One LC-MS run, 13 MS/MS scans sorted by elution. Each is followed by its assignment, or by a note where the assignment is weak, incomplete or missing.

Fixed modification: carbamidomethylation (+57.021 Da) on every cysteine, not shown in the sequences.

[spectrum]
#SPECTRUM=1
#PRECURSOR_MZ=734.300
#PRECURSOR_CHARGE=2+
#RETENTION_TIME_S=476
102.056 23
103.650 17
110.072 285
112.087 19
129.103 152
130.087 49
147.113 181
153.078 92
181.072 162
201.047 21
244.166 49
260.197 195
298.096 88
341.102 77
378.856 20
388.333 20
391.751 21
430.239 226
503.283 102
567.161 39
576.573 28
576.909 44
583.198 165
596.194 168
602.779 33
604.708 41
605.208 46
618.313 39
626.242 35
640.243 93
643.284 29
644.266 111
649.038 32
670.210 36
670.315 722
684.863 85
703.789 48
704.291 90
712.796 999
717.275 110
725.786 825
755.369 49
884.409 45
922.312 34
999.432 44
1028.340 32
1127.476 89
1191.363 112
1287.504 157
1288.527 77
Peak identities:
725.79: p-NH3++
110.07: imm H
260.20: y2
147.11: y1
596.19: b9-NH3++
181.07: b1
129.10: y1-H2O
1191.36: b9-NH3
644.27: y10++
503.28: y4
153.08: a1
341.10: b2
755.37: y6
130.09: y1-NH3
605.21: b9++ 13C
884.41: y7
999.43: y8
604.71: b9++
618.31: y5
567.16: b4-NH3
102.06: imm E
Top hit: [Carbamyl]-HCQDEHDNEIK
Posterior probability: 0.99
Could also be: none found
Modified residues: carbamylation on the N-terminus
Elemental formula: C57H86N20O24S

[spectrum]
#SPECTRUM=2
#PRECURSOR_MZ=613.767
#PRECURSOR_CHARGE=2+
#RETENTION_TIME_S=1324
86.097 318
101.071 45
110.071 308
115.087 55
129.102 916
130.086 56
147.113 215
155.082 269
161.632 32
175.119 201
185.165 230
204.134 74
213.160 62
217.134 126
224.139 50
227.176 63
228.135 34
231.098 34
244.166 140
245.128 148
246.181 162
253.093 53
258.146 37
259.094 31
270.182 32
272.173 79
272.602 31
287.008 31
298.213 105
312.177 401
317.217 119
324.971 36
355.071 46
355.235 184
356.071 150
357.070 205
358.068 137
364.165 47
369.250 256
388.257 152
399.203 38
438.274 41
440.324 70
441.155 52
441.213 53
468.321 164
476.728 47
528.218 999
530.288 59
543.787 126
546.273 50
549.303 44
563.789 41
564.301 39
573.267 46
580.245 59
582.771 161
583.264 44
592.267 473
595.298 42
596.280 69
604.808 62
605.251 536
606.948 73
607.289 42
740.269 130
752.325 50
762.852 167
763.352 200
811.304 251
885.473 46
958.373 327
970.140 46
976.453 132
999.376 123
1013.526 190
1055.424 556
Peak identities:
528.22: y9++
129.10: y1-H2O
1055.42: y9
605.25: p-NH3++
958.37: y8
811.30: y7
147.11: y1
740.27: y6
204.13: y2
580.25: y5
130.09: y1-NH3
364.17: y3
399.20: b3-NH3
Top hit: [Carbamyl]-KPFACSECGK
Posterior probability: 0.99
Could also be: none found
Modified residues: carbamylation on the N-terminus
Elemental formula: C50H79N15O17S2

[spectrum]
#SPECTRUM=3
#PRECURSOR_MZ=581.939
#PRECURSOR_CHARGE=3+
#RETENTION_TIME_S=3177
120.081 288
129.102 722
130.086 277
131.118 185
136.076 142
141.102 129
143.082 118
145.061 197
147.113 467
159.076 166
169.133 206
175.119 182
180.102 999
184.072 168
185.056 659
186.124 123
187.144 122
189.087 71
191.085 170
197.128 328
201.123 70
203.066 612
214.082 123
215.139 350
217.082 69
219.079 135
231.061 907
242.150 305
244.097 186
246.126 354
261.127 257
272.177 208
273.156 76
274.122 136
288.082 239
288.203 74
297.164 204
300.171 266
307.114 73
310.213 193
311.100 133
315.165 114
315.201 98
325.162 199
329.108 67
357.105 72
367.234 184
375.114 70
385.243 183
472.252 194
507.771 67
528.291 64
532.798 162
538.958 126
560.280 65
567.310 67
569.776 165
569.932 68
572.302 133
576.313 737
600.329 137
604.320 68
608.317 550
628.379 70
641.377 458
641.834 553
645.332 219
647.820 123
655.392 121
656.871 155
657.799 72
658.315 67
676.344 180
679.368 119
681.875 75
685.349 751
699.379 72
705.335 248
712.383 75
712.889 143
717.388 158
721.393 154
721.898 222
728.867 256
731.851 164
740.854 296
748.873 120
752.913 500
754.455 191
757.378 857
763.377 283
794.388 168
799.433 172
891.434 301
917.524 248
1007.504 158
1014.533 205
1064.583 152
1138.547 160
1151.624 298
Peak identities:
231.06: b2
757.38: y14++
685.35: y12++
576.31: y10++
129.10: y1-H2O
203.07: a2
641.83: y11++
147.11: y1
1151.62: y10
120.08: imm F
130.09: y1-NH3
728.87: y13++
917.52: y8
288.08: b3
754.46: y7
676.34: y12-H2O++
532.80: y9++
1064.58: y9
136.08: imm Y
655.39: y6
748.87: y14-NH3++
315.20: y3
357.11: b4-H2O
375.11: b4
201.12: y2-NH3
567.31: y10-H2O++
Top hit: DDGSSMSFYVRPSPAK
Posterior probability: 0.99
Could also be: none found
Modified residues: none
Elemental formula: C75H114N20O26S

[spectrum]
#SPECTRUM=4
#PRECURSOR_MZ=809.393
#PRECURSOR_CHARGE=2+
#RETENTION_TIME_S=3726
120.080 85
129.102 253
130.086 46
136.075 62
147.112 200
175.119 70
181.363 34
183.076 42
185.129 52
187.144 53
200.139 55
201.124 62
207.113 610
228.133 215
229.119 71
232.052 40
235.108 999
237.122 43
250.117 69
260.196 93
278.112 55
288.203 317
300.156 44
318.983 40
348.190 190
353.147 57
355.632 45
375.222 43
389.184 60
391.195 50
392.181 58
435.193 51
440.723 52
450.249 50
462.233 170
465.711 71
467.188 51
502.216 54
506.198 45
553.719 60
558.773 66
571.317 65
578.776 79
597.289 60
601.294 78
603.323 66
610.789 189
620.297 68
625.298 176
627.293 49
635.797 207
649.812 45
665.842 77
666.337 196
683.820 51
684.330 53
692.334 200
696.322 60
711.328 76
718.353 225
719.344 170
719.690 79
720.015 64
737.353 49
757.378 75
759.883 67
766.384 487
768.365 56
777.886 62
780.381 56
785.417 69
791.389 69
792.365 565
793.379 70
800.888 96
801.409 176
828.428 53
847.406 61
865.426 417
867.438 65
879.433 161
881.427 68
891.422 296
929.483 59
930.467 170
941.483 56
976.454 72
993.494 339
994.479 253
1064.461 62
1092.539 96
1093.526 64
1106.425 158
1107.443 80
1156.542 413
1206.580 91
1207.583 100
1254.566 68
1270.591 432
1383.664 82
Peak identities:
235.11: b2
207.11: a2
1270.59: y10
865.43: y7
1156.54: y9
993.49: y8
129.10: y1-H2O
718.35: y6
228.13: int. IN
635.80: y10++
147.11: y1
692.33: y11++
348.19: b3
625.30: b5
462.23: b4
1207.58: y10-CH4SO 13C
1092.54: y9-CH4SO
260.20: y2
1206.58: y10-CH4SO
120.08: imm F
1383.66: y11
578.78: y9++
976.45: y8-NH3
250.12: int. NY-CO
571.32: y5
136.08: imm Y
847.41: y7-H2O
929.48: y8-CH4SO
278.11: int. NY
200.14: int. IN-CO
683.82: y11-NH3++
391.20: int. INY
627.29: y10-NH3++
130.09: y1-NH3
Top hit: SFINYQFM[Oxidation]SSHIK
Posterior probability: 0.99
Could also be: none found
Modified residues: oxidation on M8
Elemental formula: C74H108N18O21S

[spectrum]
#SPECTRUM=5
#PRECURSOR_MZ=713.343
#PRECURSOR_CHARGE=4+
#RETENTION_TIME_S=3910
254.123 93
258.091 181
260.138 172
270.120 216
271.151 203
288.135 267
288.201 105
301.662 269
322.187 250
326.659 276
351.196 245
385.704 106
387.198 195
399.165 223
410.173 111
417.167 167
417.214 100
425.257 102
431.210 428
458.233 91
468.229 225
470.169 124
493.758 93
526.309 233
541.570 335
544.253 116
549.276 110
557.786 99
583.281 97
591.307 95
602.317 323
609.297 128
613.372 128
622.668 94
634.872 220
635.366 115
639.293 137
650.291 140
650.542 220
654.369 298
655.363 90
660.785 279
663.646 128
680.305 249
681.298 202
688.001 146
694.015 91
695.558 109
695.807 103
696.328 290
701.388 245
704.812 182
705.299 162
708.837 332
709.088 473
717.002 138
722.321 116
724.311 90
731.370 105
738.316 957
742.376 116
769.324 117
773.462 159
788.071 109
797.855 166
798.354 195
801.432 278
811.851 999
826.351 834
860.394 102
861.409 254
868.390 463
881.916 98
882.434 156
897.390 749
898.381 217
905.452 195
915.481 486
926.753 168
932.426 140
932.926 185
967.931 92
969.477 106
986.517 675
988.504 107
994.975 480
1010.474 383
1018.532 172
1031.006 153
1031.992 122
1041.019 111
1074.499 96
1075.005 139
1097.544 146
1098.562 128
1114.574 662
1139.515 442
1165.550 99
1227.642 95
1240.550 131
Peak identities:
811.85: b14++
738.32: b13++
986.52: y8
1114.57: y9
915.48: y7
994.98: y17++
709.09: p-NH3++++ 13C
868.39: b15++
431.21: b7++
541.57: b14+++
708.84: p-NH3++++
602.32: b5
654.37: y5
801.43: y6
301.66: b5++
861.41: b7
351.20: b6++
701.39: b6
526.31: y4
271.15: b2
681.30: b12++
932.93: b16++ 13C
258.09: int. CP
1097.54: y9-NH3
932.43: b16++
1075.01: y18++
717.00: y18+++
663.65: y17+++
544.25: b9++
549.28: y9-NH3++
969.48: y8-NH3
288.20: y2
425.26: y3
860.39: y22+++
557.79: y9++
881.92: y15++
1227.64: y10
254.12: b2-NH3
493.76: y8++
967.93: b17++
Top hit: NRPPHVCPECGGNFLQANFQTHLR at M+1
Posterior probability: 0.90
Could also be: none found
Modified residues: only the fixed ones
Elemental formula: C122H185N41O35S2

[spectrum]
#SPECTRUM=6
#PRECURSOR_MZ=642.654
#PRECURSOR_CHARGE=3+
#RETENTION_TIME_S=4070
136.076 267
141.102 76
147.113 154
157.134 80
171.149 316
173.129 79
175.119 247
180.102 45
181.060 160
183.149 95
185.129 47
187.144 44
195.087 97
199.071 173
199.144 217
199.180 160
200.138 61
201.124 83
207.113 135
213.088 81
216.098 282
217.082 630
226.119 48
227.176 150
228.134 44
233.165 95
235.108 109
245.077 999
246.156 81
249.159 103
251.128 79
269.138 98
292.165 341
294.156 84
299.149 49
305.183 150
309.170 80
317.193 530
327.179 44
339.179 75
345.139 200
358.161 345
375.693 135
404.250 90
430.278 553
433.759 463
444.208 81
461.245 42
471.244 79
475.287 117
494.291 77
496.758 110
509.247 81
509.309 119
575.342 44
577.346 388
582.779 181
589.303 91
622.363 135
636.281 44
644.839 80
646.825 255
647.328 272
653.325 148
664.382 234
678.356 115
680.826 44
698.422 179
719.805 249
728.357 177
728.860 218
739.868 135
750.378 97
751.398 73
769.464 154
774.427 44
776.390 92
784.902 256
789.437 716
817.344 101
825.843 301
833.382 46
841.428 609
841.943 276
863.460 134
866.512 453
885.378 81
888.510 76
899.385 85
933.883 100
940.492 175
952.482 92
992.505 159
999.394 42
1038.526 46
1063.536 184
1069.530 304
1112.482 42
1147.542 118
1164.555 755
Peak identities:
245.08: b2
1164.56: y11
217.08: a2
358.16: b3
647.33: y12++ 13C
136.08: imm Y
784.90: y14++
646.83: y12++
728.86: y13++ 13C
582.78: y11++
728.36: y13++
147.11: y1
305.18: y3
475.29: y5
952.48: y9
776.39: y14-NH3++
404.25: y4
471.24: b4
751.40: y7
228.13: int. AVG
Top hit: DELLYKPDSNEFAVGTK
Posterior probability: 0.99
Could also be: none found
Modified residues: none
Elemental formula: C86H132N20O30

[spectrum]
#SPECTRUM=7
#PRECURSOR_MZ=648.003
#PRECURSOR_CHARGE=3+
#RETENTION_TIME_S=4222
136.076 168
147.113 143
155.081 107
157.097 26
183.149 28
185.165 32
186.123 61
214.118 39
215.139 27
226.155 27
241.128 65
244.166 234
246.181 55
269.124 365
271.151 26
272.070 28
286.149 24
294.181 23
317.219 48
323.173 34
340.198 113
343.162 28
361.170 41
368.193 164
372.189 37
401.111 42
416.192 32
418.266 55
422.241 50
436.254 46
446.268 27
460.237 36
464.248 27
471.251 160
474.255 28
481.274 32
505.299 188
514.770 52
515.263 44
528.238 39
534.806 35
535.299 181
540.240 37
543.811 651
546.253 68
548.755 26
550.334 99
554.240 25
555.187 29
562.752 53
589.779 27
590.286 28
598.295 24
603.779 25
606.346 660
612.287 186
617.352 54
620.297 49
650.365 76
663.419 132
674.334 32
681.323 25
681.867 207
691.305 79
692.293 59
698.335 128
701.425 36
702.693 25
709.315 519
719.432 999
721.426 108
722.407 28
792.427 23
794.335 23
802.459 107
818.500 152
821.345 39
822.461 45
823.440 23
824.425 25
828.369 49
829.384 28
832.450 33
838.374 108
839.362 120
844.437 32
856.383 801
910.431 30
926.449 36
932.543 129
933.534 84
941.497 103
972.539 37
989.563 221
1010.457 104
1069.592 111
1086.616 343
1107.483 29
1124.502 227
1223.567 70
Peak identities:
719.43: y7
856.38: b7
606.35: y6
543.81: y11++
709.32: b6
269.12: int. PGN
1086.62: y11
1124.50: b10
989.56: y10
505.30: y5
612.29: b11++
535.30: y11-NH3++
136.08: imm Y
368.19: int. PGNV
818.50: y8
147.11: y1
932.54: y9
839.36: b7-NH3
1069.59: y11-NH3
838.37: b7-H2O
155.08: int. PG
1010.46: b9
691.31: b6-H2O
1223.57: b11
546.25: b5
186.12: int. NV-CO
692.29: b6-NH3
246.18: y2
418.27: y4
617.35: y12++
562.75: b10++
317.22: y3
361.17: int. TSTA
528.24: b5-H2O
214.12: int. NV
372.19: b3
972.54: y10-NH3
701.43: y7-H2O
534.81: y11-H2O++
481.27: int. PGNVL
416.19: int. FPGN
1107.48: b10-NH3
215.14: int. LT
554.24: b10-NH3++
681.32: a6
603.78: b11-NH3++
Top hit: KNESSYFPGNVLTSTAVK
Posterior probability: 0.99
Could also be: none found
Modified residues: none
Elemental formula: C86H136N22O29

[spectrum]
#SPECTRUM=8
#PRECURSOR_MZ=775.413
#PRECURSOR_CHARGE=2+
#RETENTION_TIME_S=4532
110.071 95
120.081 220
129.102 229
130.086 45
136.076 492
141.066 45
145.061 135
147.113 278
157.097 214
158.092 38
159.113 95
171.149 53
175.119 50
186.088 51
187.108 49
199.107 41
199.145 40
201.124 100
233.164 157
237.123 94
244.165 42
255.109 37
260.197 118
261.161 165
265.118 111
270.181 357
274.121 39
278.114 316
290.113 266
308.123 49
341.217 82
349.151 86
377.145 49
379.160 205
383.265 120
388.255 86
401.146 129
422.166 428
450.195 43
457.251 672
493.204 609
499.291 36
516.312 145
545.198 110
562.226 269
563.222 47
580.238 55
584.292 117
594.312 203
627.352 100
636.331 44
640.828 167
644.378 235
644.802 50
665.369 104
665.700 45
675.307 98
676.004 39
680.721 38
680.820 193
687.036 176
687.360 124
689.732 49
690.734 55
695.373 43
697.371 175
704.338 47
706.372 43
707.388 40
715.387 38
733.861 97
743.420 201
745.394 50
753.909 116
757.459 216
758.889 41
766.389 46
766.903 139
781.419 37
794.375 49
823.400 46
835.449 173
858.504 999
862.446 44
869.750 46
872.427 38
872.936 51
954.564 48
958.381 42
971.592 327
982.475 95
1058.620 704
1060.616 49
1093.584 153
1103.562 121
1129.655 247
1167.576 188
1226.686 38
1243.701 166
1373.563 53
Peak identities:
858.50: y7
1058.62: y9
136.08: imm Y
971.59: y8
147.11: y1
1129.66: y10
644.38: y5
129.10: y1-H2O
757.46: y6
1243.70: y11
516.31: y4
766.90: p-NH3++
260.20: y2
627.35: y5-NH3
349.15: int. YNA
388.26: y3
954.56: y8-NH3
130.09: y1-NH3
695.37: y12-NH3++
1226.69: y11-NH3
499.29: y4-NH3
Top hit: [Acetyl]-TYNASITLQQQLK
Posterior probability: 0.99
Could also be: none found
Modified residues: acetylation on the N-terminus
Elemental formula: C68H112N18O23

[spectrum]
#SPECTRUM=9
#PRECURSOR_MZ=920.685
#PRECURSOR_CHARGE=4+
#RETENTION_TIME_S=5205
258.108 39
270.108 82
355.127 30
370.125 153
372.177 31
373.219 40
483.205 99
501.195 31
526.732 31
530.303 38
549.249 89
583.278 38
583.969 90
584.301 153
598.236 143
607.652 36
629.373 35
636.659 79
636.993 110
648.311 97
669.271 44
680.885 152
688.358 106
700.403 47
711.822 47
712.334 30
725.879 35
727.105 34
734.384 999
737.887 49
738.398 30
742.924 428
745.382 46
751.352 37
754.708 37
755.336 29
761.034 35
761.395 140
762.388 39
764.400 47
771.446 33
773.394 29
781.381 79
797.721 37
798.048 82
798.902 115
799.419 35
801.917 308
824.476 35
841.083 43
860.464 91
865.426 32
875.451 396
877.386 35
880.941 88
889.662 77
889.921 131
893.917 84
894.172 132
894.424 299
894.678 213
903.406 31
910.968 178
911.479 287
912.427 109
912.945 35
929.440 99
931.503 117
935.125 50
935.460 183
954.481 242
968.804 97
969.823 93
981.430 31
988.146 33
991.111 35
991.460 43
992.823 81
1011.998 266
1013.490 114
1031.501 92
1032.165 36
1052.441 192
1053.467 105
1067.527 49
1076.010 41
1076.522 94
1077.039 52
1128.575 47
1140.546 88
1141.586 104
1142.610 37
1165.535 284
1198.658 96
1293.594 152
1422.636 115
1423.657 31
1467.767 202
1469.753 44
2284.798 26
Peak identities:
875.45: y17++
801.92: y16++
1012.00: y20++
954.48: y19++
910.97: y18++
584.30: y11++
636.99: y19+++ 13C
688.36: y13++
583.97: y17+++
1140.55: y22++
636.66: y19+++
737.89: y14++
700.40: y7
841.08: y24+++
530.30: y5
607.65: y18+++
629.37: y6
771.45: y8
501.20: int. QEQD
372.18: int. EEL
Top hit: [Acetyl]-QEELDAMTQALQEQDSAFGAVHAQMHAAVGQLGR
Posterior probability: 0.90
Could also be: none found
Modified residues: acetylation on the N-terminus
Elemental formula: C154H243N47O54S2

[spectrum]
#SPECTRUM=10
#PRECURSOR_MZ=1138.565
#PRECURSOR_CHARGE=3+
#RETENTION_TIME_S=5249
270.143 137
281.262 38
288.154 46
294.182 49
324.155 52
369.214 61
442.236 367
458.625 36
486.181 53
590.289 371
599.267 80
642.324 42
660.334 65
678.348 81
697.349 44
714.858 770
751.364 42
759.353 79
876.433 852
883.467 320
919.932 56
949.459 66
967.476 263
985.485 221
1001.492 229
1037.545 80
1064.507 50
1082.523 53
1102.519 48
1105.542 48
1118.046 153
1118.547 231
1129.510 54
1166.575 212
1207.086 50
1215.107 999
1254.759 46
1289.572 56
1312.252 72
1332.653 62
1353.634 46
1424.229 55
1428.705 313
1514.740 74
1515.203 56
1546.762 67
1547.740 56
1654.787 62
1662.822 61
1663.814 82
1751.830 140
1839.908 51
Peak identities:
1215.11: y24++
876.43: y17++
714.86: y14++
590.29: y6
442.24: y9++
883.47: y9
1428.71: y14
967.48: b10-H2O
1118.55: y22++ 13C
985.49: b10
1166.58: y23++
1118.05: y22++
1751.83: y17
270.14: b3-H2O
1663.81: y33++
599.27: int. PGSEDI
1654.79: y16
1662.82: b17
369.21: b4-H2O
919.93: y18++
1082.52: b11
486.18: int. PGSED
324.16: int. PPE
1064.51: b11-H2O
294.18: int. PPV
288.15: b3
Top hit: SLSVPGSEDIPPPPTTSPPEPPYSTPPVPSSSGR
Posterior probability: 0.90
Could also be: none found
Modified residues: none
Elemental formula: C151H233N37O53

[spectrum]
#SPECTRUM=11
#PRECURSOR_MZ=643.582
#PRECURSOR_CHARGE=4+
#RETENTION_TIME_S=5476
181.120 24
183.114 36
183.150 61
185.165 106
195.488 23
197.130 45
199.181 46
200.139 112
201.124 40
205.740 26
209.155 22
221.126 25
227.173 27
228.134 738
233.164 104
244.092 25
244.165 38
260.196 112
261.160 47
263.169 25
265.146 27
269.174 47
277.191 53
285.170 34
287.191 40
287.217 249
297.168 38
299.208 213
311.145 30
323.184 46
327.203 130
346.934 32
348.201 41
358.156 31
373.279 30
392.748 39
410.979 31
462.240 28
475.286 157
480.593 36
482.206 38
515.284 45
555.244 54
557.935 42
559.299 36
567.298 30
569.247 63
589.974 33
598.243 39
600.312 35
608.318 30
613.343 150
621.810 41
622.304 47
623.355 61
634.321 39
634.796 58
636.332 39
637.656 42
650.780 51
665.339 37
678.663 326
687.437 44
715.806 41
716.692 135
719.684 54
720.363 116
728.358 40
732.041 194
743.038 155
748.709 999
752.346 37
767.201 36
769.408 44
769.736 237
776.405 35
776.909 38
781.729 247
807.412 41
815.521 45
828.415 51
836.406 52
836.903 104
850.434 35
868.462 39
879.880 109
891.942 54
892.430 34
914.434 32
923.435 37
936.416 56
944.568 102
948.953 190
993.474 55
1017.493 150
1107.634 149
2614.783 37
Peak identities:
748.71: y19+++
228.13: b3
678.66: y17+++
781.73: y20+++
299.21: a4
948.95: y16++
1017.49: y17++
1107.63: y9
327.20: b4
260.20: y2
200.14: a3
944.57: y8
891.94: y15++
199.18: int. LL-CO
197.13: int. VP
815.52: y7
348.20: int. PLH
201.12: int. VT
776.91: y13++ 13C
183.11: int. VT-H2O
776.41: y13++
373.28: y3
227.17: int. LL
Top hit: GGLVPLHNACSYGHYEVTELLLK at M+1
Posterior probability: 0.90
Could also be: none found
Modified residues: only the fixed ones
Elemental formula: C116H180N30O34S

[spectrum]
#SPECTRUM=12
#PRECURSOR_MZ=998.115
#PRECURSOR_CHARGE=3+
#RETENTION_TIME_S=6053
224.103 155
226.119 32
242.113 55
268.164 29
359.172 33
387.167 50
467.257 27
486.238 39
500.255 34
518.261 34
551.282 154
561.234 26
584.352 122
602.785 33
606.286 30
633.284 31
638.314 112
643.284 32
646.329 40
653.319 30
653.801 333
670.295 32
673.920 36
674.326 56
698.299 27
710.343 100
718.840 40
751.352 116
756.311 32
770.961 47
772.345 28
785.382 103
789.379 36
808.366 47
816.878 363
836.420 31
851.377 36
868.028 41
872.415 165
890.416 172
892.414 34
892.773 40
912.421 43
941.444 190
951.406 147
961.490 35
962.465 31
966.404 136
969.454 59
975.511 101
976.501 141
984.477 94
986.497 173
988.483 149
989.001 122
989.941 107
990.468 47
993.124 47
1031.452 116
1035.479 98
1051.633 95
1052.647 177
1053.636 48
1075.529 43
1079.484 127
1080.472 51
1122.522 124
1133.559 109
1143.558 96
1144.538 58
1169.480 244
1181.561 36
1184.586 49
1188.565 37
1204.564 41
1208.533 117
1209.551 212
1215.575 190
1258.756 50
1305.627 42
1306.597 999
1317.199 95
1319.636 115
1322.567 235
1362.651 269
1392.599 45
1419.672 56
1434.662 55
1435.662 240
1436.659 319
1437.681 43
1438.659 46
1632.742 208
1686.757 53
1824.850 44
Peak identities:
1306.60: y12
653.80: y12++
1169.48: b10
1209.55: y11
872.42: y8
224.10: int. PGS-H2O
551.28: y5
638.31: y6
785.38: y7
710.34: y13++
1035.48: y9
1419.67: y13
242.11: int. PGS
387.17: b4
912.42: y17++
486.24: b5
518.26: int. PGSYL
359.17: a4
268.16: int. PAV
Top hit: SMPAVM[Oxidation]MQNYPGSYLPSSYSFSPYGSK
Posterior probability: 0.75
Could also be: SMPAVMM[Oxidation]QNYPGSYLPSSYSFSPYGSK (confidence 0.25)
Same sequence; the site is what is uncertain.

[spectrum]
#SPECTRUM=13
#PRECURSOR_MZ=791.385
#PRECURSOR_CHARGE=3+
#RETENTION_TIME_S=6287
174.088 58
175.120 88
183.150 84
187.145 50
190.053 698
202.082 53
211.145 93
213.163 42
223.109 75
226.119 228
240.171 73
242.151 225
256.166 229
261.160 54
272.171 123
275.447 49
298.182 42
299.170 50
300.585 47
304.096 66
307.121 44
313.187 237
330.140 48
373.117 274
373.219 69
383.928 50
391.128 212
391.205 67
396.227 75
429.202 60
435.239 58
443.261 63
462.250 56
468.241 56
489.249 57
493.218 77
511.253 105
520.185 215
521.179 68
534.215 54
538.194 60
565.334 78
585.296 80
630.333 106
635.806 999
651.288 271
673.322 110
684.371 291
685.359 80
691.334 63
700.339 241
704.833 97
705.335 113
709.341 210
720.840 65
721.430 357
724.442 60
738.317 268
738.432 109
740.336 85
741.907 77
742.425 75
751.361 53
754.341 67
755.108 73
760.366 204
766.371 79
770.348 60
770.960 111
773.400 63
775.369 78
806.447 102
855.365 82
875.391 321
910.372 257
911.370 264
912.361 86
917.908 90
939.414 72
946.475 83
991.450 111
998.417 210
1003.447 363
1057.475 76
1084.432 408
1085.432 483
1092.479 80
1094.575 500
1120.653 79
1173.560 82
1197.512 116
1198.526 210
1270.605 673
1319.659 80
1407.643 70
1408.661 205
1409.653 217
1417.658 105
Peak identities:
635.81: y12++
1270.61: y12
1003.45: y9
875.39: y8
684.37: b6
700.34: y13-H2O++
256.17: b2
709.34: y13++
760.37: y7
272.17: y2
673.32: y6
1417.66: y13
511.25: int. PGIQD
175.12: y1
1173.56: y11
585.30: b5
493.22: y9-H2O++
396.23: int. PGIQ
373.22: y3
299.17: int. GIQ
330.14: int. SQN
Top hit: [Carbamyl]-IVSQNVGDVFPGIQDSGQDTPR
Posterior probability: 0.99
Could also be: none found
Modified residues: carbamylation on the N-terminus
Elemental formula: C100H158N30O37

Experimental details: The sample originates from Homo sapiens. Recorded for this sample: strain: U2OS; treatment: hydroxyurea; time: 24 h; extract: His10-SUMO-2 conjugate purification (denaturing). Digestion of the proteins employed trypsin. The spectra were recorded with HCD fragmentation.